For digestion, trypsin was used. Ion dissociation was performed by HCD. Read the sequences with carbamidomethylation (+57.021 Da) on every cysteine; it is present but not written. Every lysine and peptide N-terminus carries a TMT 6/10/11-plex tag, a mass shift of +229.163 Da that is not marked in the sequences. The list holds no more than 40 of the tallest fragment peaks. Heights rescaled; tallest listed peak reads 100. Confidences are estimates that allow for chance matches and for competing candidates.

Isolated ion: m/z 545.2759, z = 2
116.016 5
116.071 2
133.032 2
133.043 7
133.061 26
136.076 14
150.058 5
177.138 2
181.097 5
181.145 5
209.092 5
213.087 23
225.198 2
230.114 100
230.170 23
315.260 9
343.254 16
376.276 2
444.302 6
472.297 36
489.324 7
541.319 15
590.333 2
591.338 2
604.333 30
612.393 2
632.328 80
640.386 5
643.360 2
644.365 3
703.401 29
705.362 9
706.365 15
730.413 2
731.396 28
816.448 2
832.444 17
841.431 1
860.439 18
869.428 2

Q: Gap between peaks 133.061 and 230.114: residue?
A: The two peaks differ by 97.053; this matches proline (P), residue mass 97.053.

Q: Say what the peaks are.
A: y1 at 133.061, y2 at 230.114, b1 at 343.254, b2 at 472.297, b3 at 632.328, b4 at 731.396, b5 at 860.439, y2-NH3 at 213.087, a1 at 315.260, a2 at 444.302, a3 at 604.333, a4 at 703.401, a5 at 832.444, C(cam) immonium at 133.043, whole tag at 230.170

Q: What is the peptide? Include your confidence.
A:
- LECVEPN, probability 0.98

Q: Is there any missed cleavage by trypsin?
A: No.

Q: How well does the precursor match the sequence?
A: Calc. m/z 545.2760, error -0.2 ppm.

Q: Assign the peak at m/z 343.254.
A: The ion observed at m/z 343.254 is b1. It represents the first residue (L), charge 1+.

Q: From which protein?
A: Large ribosomal subunit protein eL42 (RPL36A, P83881), residues 70 to 76 (other genes whose proteins hold it: 1).